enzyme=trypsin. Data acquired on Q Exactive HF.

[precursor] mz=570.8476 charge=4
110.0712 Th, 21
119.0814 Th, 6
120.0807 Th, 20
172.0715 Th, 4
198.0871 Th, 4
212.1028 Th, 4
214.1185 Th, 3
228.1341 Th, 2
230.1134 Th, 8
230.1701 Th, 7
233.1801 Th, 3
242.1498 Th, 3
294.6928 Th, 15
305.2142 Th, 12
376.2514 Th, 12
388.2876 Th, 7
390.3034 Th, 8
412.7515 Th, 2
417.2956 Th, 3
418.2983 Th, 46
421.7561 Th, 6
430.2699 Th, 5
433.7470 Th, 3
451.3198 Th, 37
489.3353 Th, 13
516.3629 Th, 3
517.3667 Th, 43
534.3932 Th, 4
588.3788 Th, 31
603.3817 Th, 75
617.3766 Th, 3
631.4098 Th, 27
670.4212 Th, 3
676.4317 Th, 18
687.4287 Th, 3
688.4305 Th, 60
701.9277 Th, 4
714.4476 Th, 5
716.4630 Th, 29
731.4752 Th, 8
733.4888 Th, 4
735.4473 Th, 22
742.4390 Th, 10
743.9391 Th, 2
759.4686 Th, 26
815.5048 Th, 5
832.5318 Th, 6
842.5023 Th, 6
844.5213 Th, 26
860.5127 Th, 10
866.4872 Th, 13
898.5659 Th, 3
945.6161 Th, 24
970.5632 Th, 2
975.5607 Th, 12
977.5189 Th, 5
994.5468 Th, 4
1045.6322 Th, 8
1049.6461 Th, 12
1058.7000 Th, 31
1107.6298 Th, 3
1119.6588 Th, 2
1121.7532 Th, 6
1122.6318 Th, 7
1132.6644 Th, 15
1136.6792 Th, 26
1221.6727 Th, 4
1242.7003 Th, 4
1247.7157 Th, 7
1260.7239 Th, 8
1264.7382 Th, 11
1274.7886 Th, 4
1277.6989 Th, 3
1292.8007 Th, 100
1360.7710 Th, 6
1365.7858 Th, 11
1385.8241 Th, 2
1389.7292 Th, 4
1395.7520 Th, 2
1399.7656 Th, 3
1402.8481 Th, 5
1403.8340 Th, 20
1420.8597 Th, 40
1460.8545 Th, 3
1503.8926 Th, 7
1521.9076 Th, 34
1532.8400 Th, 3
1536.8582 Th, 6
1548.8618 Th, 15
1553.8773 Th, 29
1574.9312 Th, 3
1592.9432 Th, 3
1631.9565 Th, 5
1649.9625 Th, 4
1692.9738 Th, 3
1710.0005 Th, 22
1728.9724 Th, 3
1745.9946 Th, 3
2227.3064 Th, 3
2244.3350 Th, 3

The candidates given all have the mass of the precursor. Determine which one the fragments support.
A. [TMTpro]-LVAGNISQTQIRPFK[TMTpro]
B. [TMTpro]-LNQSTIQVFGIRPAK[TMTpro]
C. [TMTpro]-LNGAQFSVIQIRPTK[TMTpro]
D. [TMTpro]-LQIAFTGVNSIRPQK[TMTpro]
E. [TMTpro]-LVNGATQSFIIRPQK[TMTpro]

E fits best. Matched b and y ions stand at 6 for A, 3 for B, 3 for C, 6 for D and 17 for E.

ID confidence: very high
Fragment matches: immonium F (120.08), internal NG (172.07), internal TQ-18 (212.10), internal VN (214.12), internal TQ (230.11), tag ion (305.21), a(1) (390.30), b(1) (418.30), y(1) (451.32), b(2) (517.37), y(7)^2 (603.38), b(3) (631.41), b(4)-18 (670.42), y(3) (676.43), b(4) (688.43), y(9)-18^2 (701.93), a(5) (731.48), b(5)-17 (742.44), b(5) (759.47), y(4)-17 (815.50), y(4) (832.53), b(6)-18 (842.50), b(6) (860.51), y(5) (945.62), b(7)-18 (970.56), y(6) (1058.70), y(8)-18 (1274.79), y(8) (1292.80), y(9)-18 (1402.85), y(9)-17 (1403.83), y(9) (1420.86), y(10)-18 (1503.89), y(10) (1521.91), y(11)-18 (1574.93), y(11) (1592.94), y(12)-18 (1631.96), y(12) (1649.96), y(13)-18 (1745.99)
Further peaks fit a co-eluting peptide: [TMTpro]-AINLQMFHK[TMTpro] (3+, m/z 570.67): b(2) (489.34), y(2) (588.38), b(4) (716.46), y(3) (735.45), b(5) (844.52), y(4) (866.49), b(6) (975.56), y(5) (994.55), y(6) (1107.63), b(7) (1122.63), y(7) (1221.67)